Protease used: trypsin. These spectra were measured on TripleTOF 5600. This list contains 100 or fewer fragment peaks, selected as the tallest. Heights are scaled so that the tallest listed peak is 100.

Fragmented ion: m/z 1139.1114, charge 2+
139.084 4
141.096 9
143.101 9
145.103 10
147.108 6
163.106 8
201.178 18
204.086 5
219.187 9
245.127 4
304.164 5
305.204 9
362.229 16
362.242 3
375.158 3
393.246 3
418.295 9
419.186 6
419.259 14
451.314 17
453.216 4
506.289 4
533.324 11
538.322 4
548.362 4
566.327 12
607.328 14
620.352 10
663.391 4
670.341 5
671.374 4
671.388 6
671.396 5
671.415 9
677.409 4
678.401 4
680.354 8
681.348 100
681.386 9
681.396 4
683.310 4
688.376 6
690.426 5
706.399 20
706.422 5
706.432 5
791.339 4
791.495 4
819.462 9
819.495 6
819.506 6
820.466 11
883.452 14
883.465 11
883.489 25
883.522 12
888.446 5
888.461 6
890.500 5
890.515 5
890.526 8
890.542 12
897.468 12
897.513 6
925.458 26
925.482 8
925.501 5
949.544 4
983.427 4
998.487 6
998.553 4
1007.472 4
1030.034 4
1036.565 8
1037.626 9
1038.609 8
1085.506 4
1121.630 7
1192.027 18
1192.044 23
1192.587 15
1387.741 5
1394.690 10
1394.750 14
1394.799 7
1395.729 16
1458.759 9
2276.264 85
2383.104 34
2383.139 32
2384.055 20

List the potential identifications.
  (+304.21)-GGSTVIAFIEDPDGYK(+304.21), 99%

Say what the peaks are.
451.314 = y1+ +K(+304.21) | 671.396 = y3+ +GY | 883.489 = y5+ +PD | 1458.759 = y10+ | 362.229 = b1+ +(+304.21)-G | 419.259 = b2+ +G | 506.289 = b3+ +S | 607.328 = b4+ +T | 706.399 = b5+ +V | 819.495 = b6+ +I | 890.526 = b7+ +A | 1394.750 = b11+ | 791.495 = a6+